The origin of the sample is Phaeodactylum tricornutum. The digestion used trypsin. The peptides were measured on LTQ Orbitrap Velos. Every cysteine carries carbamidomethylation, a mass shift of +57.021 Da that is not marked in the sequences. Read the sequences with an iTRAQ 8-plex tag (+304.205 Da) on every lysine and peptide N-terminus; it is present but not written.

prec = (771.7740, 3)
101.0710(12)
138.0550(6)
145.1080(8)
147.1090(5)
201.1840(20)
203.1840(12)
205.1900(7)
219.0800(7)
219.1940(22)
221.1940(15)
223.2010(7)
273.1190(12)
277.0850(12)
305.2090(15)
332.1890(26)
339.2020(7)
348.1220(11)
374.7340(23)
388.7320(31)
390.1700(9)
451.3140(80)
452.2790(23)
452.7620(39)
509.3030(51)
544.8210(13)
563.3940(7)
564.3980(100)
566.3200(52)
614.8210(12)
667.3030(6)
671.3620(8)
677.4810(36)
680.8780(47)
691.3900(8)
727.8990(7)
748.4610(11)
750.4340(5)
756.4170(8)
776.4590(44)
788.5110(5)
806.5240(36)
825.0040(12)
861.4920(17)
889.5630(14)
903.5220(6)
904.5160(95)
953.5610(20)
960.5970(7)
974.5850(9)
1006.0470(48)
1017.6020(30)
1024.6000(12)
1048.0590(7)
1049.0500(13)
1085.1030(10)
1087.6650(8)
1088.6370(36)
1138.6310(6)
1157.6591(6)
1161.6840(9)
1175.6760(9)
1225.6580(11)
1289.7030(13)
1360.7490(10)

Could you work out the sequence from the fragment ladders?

Precursor m/z 771.7740, charge 3+, neutral mass 2312.300 Da.

The y ladder begins at 19.018 (water plus a proton) and is read from the C-terminus:
y1 451.3140: +432.2962 = K(+304.21)
y2 564.3980: +113.0840 = L/I
y3 677.4810: +113.0830 = L/I
y4 806.5240: +129.0430 = E
y5 953.5610: +147.0370 = M(+15.99)
y6 1024.6000: +71.0390 = A
y7 1138.6310: +114.0310 = N
y8 1225.6580: +87.0270 = S
From the last y ion to the whole peptide (MH+): 1087.65 = a gap, left open

b-ion series, N-terminus onward, starting at 1.007 (a proton):
b1 452.2790: +451.2717 = F with the terminal +304.21
b2 509.3030: +57.0240 = G
b3 566.3200: +57.0170 = G
b5 776.4590: +210.1390 = possibly L/I + P (order not shown)
b6 904.5160: +128.0570 = Q
b7 1017.6020: +113.0860 = L/I
b8 1088.6370: +71.0350 = A
b9 1175.6760: +87.0390 = S
b10 1289.7030: +114.0270 = N
b11 1360.7490: +71.0460 = A

Putting the steps together: FGG<210.1390>QLASNAM[Oxidation]ELLK. This is not a full sequence. I and L are not distinguished.

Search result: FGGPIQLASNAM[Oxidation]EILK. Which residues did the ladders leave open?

210.1390 = PI (calculated 210.137)
Total: 2312.302 Da calculated, 2312.300 Da from the precursor.

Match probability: 99%
Interpreted peaks: Q immonium at 101.0710, AM[Oxidation] internal at 219.0800, ASN internal at 273.1190, M[Oxidation]E internal at 277.0850, tag ion at 305.2090, PIQ internal at 339.2020, AM[Oxidation]E internal at 348.1220, M[Oxidation]EI internal at 390.1700, y1 at 451.3140, b1 at 452.2790, b2 at 509.3030, y2 at 564.3980, b3 at 566.3200, y3 at 677.4810, a5 at 748.4610, precursor-64^3 at 750.4340, b5 at 776.4590, y4-18 at 788.5110, y4 at 806.5240, y5-64 at 889.5630, b6 at 904.5160, y5 at 953.5610, y6-64 at 960.5970, b7 at 1017.6020, y6 at 1024.6000, b8 at 1088.6370, y7 at 1138.6310, b9-18 at 1157.6591, b9 at 1175.6760, y8 at 1225.6580, b10 at 1289.7030, b11 at 1360.7490